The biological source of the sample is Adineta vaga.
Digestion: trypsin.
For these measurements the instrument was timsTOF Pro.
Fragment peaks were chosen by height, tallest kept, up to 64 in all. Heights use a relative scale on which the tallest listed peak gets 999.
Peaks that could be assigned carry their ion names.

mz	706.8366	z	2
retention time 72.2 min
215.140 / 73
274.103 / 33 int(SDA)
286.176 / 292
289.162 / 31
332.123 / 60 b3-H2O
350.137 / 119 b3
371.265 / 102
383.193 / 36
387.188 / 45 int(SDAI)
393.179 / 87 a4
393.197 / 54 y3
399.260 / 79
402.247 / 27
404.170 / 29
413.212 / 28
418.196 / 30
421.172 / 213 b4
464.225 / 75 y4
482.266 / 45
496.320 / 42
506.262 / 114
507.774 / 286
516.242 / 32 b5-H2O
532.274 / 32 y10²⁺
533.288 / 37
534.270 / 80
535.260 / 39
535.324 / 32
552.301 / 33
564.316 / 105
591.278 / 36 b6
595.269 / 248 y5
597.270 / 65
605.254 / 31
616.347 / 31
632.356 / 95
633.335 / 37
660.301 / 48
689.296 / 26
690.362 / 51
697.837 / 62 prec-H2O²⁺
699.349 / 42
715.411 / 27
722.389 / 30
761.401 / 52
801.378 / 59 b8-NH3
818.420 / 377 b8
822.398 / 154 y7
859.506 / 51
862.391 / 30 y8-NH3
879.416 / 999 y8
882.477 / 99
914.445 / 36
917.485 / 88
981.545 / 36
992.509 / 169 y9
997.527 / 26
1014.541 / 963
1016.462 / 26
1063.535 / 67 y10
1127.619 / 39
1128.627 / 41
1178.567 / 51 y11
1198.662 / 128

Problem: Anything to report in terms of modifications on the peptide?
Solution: No, none to report.

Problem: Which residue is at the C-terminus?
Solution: The residue is arginine (R).

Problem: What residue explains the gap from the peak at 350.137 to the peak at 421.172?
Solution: The spacing of 71.035 matches alanine (A), whose residue mass is 71.037.

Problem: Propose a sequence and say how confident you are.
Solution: FSDAIGNIMASMR [99%]
Likely interfering peptide: TLALPVGEVMLNR [z=2] - b2 215.140 | b3 286.176 | y2 289.162 | b4 399.260 | y3 402.247 | y4 533.288 | y5 632.356 | y6 761.401 | y8 917.485 | y9 1014.541 | y10 1127.619 | y11 1198.662